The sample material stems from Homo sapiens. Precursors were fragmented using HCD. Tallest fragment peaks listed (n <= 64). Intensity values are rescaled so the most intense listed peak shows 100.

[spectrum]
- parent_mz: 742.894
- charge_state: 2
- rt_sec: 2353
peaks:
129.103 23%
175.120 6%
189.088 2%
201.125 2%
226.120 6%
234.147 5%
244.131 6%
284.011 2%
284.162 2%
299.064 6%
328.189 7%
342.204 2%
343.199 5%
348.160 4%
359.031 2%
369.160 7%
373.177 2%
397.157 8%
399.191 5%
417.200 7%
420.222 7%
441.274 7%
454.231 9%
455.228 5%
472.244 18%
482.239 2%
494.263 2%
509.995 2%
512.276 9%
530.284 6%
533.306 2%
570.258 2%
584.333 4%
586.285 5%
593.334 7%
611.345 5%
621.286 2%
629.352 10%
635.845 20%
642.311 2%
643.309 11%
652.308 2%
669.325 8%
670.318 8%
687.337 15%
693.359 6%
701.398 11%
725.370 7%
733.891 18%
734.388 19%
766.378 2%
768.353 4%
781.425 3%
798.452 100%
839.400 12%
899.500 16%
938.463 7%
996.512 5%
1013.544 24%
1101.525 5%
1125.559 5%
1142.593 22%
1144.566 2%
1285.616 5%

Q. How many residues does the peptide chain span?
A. 14 residues in total.

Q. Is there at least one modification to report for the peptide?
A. No, there is none to report.

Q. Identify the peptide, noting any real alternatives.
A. VDKENTPPALSGTR
Estimated probability: 99%
Alternatives: none close

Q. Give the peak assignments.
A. y8 (798.452); y10 (1013.544); y11 (1142.593); y12++ (635.845); p-H2O++ M+1 (734.388); b4 (472.244); p-H2O++ (733.891); y9 (899.500); b6 (687.337); y7 (701.398); b4-H2O (454.231); b6-H2O (669.325); y4 (420.222); y13++ (693.359); int. DK (244.131); y1 (175.120); b5 (586.285); y11-NH3 (1125.559); b3 (343.199); y10-NH3 (996.512); y8-NH3 (781.425); y5 (533.306); b7-H2O (766.378); int. DKE (373.177); int. LS (201.125)

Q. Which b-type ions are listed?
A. b3, b4, b5 and b6.

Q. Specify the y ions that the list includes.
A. y1, y4, y5, y7, y8, y9, y10, y11, y12 and y13.